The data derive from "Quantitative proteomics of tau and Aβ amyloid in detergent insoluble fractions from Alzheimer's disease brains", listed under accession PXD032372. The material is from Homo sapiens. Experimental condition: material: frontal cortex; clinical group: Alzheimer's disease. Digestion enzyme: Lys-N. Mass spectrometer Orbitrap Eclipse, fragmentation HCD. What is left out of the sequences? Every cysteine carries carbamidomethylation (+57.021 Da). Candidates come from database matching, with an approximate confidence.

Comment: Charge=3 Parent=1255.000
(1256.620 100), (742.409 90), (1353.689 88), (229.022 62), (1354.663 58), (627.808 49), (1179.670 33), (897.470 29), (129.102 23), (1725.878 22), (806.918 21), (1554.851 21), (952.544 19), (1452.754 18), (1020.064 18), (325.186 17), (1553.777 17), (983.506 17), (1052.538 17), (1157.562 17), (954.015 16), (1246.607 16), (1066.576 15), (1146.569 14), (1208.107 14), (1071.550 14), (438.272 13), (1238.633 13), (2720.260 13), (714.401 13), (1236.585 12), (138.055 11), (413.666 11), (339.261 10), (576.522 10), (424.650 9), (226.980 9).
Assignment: KVGSAADIPINISETDLSLLTATVVPPSGREEPCLL [fairly high, 90%]
Cleavages seen: 10 of 35 | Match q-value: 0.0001 | Protein match: Filamin-A (FLNA, P21333) | Residues: 1964-1999 | Organism: Homo sapiens
Assignments:
742.409 b8
1353.689 y12
627.808 y11 2+
1179.670 b12
897.470 b18-H2O 2+
1725.878 y16
952.544 b10
1452.754 y13
325.186 PIN internal
1553.777 y14
1157.562 y10
954.015 b19-H2O 2+
1066.576 b11
438.272 IPIN internal
1236.585 y11-H2O